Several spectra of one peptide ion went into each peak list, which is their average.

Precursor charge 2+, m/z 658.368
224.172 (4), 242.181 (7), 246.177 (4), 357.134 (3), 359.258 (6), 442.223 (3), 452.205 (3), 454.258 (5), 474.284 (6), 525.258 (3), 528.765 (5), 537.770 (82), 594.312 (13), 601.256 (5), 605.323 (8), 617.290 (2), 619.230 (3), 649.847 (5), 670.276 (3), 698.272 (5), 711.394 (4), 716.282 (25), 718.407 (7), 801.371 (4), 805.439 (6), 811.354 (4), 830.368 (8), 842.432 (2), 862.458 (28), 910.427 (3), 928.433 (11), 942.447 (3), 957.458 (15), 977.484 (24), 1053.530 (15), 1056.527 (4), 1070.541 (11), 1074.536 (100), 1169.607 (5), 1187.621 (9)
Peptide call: KLPDGSLMDIVK
Probability: 0.99
Also possible: none
Elemental formula: C58H102N14O18S
Calculated mass: 1314.7217 Da
Intensity explained: 79%
Order taken from the database: none
Peaks accounted for:
mz,ion
224.172,b2-H2O
242.181,b2
246.177,y2
357.134,internal-PDGS
359.258,y3
454.258,b4
474.284,y4
528.765,y10-H2O^2+
537.770,y10^2+
594.312,y11^2+
601.256,internal-PDGSLM
605.323,y5
649.847,p-NH3^2+
711.394,b7
718.407,y6
805.439,y7
842.432,b8
862.458,y8
957.458,b9
977.484,y9
1056.527,y10-H2O
1070.541,b10
1074.536,y10
1169.607,b11
1187.621,y11

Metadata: Source organism: Zea mays. Fragmented using CID.